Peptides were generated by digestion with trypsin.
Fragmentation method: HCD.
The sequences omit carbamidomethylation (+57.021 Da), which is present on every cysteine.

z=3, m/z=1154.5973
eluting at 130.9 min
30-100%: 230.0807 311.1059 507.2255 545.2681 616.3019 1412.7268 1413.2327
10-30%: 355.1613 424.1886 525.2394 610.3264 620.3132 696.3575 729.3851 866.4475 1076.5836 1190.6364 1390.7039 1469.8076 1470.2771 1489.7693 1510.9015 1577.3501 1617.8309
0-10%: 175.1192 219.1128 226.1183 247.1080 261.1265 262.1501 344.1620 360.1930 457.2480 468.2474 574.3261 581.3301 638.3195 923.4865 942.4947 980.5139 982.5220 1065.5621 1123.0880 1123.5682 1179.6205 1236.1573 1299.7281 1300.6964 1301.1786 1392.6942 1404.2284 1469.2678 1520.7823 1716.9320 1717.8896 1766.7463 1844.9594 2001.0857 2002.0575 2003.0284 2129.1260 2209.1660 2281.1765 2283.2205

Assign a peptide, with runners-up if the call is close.
1) YM(+15.99)LTLPQELLDQGVQVQVAENPIHLAPGESR 0.99

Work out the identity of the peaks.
[(175.12, "y1"), (262.15, "y2"), (545.27, "y5"), (616.30, "y6"), (729.39, "y7"), (866.45, "y8"), (1076.58, "y10"), (1190.64, "y11"), (1390.70, "y13"), (1489.77, "y14"), (1716.93, "y16"), (2001.09, "y19"), (2129.13, "y20"), (1412.73, "y26++"), (1469.27, "y27++"), (311.11, "b2"), (424.19, "b3"), (525.24, "b4"), (638.32, "b5"), (1617.83, "b14"), (1844.96, "b16"), (1404.23, "y26-NH3++"), (247.11, "b2-CH4SO"), (360.19, "b3-CH4SO"), (507.23, "b4-H2O"), (574.33, "b5-CH4SO"), (620.31, "b5-H2O"), (610.33, "a5"), (226.12, "int(PQ)"), (261.13, "int(M(+15.99)L)"), (355.16, "int(PQE)"), (468.25, "int(LPQE)"), (581.33, "int(PQELL)"), (696.36, "int(PQELLD)"), (1413.23, "y26++ M+1")]

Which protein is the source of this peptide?
Iron-sulfur cluster-binding protein (Bd2614, Q6MK02, Bdellovibrio bacteriovorus), residues 390 to 420.

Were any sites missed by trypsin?
Zero.